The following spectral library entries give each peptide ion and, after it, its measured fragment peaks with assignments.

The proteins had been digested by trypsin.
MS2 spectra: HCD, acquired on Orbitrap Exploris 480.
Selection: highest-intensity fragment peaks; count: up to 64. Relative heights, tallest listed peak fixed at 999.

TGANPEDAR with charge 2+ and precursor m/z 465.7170
129.06,59 [int(GA)]
129.10,57
130.08,25
131.08,97 [a2+]
136.07,39
141.06,42 [b2-H2O+]
157.13,27
159.07,471 [b2+]
159.11,386
171.08,35
173.13,378
175.12,98 [y1+]
185.09,76
186.09,89 [int(AN)]
187.11,104
199.11,25
201.12,116
212.10,62 [b3-H2O+]
230.11,235 [b3+]
243.11,51 [int(GAN)]
244.13,35
244.16,43
246.15,413 [y2+]
282.06,30
294.14,301 [y5++]
294.17,29
299.13,108
313.13,28
326.14,32 [b4-H2O+]
334.14,86
342.65,29 [y6-NH3++]
344.15,83 [b4+]
361.18,98 [y3+]
472.21,27 [y4-H2O+]
488.24,206
489.24,37
490.22,79 [y4+]
570.24,34 [b6+]
587.27,999 [y5+]
602.33,34
616.30,54
660.33,99
684.30,63 [y6-NH3+]
701.31,331 [y6+]
713.35,27
730.38,52
731.36,230
744.35,364
772.35,116 [y7+]
829.37,82 [y8+]
842.39,73
Certainty: 99%

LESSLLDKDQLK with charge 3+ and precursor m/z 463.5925
129.10,351 [y1-H2O+]
130.08,204 [y1-NH3+]
136.07,127
147.11,488 [y1+]
173.13,146
194.80,101
215.14,999 [a2+]
243.13,325 [b2+]
260.19,129 [y2+]
270.14,198 [int(SSL-H2O)]
288.15,237 [int(SSL)]
352.33,111
399.18,198 [b4-H2O+]
486.79,200 [y8++]
487.28,164
503.28,244 [y4+]
530.30,169 [y9++]
530.80,186 [y9++ 13C]
573.82,836 [y10++]
600.85,126
629.34,282 [y11-H2O++]
629.83,327 [y11-NH3++]
631.38,225 [y5+]
638.34,682 [y11++]
713.38,144
715.40,148
746.40,749 [y6+]
747.39,268
859.48,628 [y7+]
1059.57,137
Certainty: 99%

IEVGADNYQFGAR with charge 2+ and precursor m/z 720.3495
129.07,13 [int(GA)]
129.10,17 [int(VG-CO)]
136.08,15 [immonium Y]
147.11,16
157.10,82 [int(VG)]
169.10,14
175.12,68 [y1+]
183.11,35
197.13,12
201.12,74 [int(EV-CO)]
211.11,26 [int(EV-H2O)]
215.14,518 [a2+]
228.13,44 [int(VGA)]
229.12,17 [int(EV)]
230.08,17 [int(DN)]
242.15,12
243.13,958 [b2+]
244.09,20 [int(GAD)]
246.15,17 [y2+]
269.15,19
286.14,23 [int(EVG)]
303.17,148 [y3+]
339.16,23
342.20,50 [b3+]
343.16,50 [int(VGAD)]
357.17,26 [int(EVGA)]
358.14,14
371.19,16 [y6++]
373.21,13
399.22,15 [b4+]
433.21,13
440.18,25
450.24,196 [y4+]
458.31,25
476.17,13
485.72,15 [y8++]
521.20,13 [int(DNYQ)]
541.23,16 [y10-NH3++]
549.75,14 [y10++]
560.29,12
561.28,33 [y5-NH3+]
575.25,19
578.30,190 [y5+]
590.77,37 [y11-NH3++]
599.28,77 [y11++]
603.24,20
703.35,13
731.29,25
741.36,164 [y6+]
838.39,16 [y7-NH3+]
839.38,17
855.40,287 [y7+]
953.40,16 [y8-NH3+]
970.43,349 [y8+]
981.41,16
1041.47,181 [y9+]
1080.49,13 [y10-H2O+]
1081.47,39 [y10-NH3+]
1098.49,999 [y10+]
1099.80,12
1180.55,24
1197.56,563 [y11+]
1308.57,44
1326.59,87 [y12+]
Certainty: 99%

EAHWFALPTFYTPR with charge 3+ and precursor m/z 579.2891
120.08,807 [immonium F]
129.10,148
131.92,119
133.39,109
136.07,307 [immonium Y]
141.10,161
147.11,216
159.09,136 [immonium W]
171.11,316 [int(PT-CO)]
173.13,120
175.12,197 [y1+]
182.43,119
183.15,103
187.14,153
199.11,153 [int(PT)]
199.18,180
213.16,123
218.15,131
229.12,221
230.11,155
240.10,115
260.20,107
272.17,238 [y2+]
320.13,115 [b3-H2O+]
324.14,143 [int(HW)]
329.19,119
338.14,371 [b3+]
357.29,113
373.22,190 [y3+]
383.09,102
441.23,342 [y7++]
452.11,126
524.22,191 [b4+]
536.28,449 [y4+]
542.25,124
631.75,121
671.29,231 [b5+]
683.34,780 [y5+]
684.35,235
701.33,172
742.32,999 [b6+]
767.40,128
784.39,489 [y6+]
789.43,139
794.38,365
847.42,124
855.40,509 [b7+]
856.42,347
863.43,420 [y7-H2O+]
881.44,624 [y7+]
932.50,122
1284.51,126
1377.72,113
Certainty: 99%

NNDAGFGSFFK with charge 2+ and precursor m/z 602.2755
120.08,799 [immonium F]
129.10,218 [y1-H2O+]
130.09,144 [y1-NH3+]
136.07,231
141.10,124
147.11,296 [y1+]
155.12,97
157.13,161
167.04,70
175.12,101
175.14,172
183.11,69
184.07,390
185.13,236
187.11,99
195.04,201
200.14,903
201.12,69
212.06,430 [b2-NH3+]
215.10,149
226.08,75
228.13,301
229.09,472 [b2+]
230.07,98 [int(ND)]
243.13,95
246.18,144
294.18,295 [y2+]
298.21,80
301.11,112 [int(NDA)]
310.06,313
311.10,76
317.21,135
327.09,321 [b3-NH3+]
328.18,97
343.16,297
344.12,323 [b3+]
353.11,91
370.13,115
431.26,501
438.12,84
441.25,149 [y3+]
442.23,202
456.23,76
528.28,119 [y4+]
544.34,528
555.31,78
585.30,544 [y5+]
672.30,117
691.41,578
732.37,275 [y6+]
789.39,999 [y7+]
802.44,100
819.47,171
829.48,80
835.37,141
860.42,652 [y8+]
906.39,167
960.50,111
975.45,538 [y9+]
1019.49,98
1082.46,89
1099.47,158
1100.47,184
1119.57,109
Certainty: 99%